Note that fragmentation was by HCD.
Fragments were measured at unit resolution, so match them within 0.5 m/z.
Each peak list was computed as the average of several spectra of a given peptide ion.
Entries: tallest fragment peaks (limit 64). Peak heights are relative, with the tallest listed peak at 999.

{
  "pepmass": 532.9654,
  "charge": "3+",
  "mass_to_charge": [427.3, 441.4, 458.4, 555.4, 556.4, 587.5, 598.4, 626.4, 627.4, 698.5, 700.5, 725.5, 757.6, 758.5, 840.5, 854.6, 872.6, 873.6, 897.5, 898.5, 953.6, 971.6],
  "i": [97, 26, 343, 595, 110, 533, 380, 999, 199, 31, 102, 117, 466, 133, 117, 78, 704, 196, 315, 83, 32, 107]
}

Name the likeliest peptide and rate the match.
#1 RAAAGAGAVDGLEAVLR (confidence 99%)

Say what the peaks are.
{"458.4": "y4", "587.5": "y5", "700.5": "y6", "757.6": "y7", "872.6": "y8", "971.6": "y9", "427.3": "b5", "555.4": "b7", "626.4": "b8", "725.5": "b9", "840.5": "b10", "897.5": "b11", "441.4": "y4-NH3", "854.6": "y8-H2O", "953.6": "y9-H2O", "556.4": "b7 isotope", "627.4": "b8 isotope", "758.5": "y7 isotope", "873.6": "y8 isotope", "898.5": "b11 isotope"}

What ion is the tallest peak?
That's b8 at m/z 626.4, in other words the first 8 residues (RAAAGAGA), charge 1+.

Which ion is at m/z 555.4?
Ion: b7. m/z: 555.4. Corresponds to the first 7 residues (RAAAGAG), charge 1+.

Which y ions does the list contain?
y4, y5, y6, y7, y8 and y9.

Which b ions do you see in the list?
b5, b7, b8, b9, b10 and b11.